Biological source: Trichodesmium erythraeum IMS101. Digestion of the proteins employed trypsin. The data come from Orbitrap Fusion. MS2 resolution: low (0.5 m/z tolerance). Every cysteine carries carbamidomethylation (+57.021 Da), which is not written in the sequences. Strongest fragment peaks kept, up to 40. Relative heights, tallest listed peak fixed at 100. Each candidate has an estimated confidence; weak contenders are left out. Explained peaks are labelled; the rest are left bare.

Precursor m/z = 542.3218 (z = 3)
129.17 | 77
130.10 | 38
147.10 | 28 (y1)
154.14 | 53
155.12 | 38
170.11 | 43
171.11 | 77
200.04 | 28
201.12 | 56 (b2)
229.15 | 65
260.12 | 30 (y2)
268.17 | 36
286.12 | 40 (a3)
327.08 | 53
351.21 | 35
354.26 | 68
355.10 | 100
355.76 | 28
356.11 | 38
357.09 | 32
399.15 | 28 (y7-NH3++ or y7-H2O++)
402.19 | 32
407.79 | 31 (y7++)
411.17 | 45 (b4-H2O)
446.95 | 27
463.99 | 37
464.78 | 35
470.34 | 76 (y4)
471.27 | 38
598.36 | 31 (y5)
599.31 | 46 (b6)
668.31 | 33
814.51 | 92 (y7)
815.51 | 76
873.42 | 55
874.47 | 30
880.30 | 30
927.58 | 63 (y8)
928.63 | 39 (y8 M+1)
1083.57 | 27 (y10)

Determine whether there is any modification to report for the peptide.
No reportable modification.

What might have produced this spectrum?
1) EAIDLGVLSEKPILK (confidence 99%)

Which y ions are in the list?
y1, y2, y4, y5, y7, y8 and y10.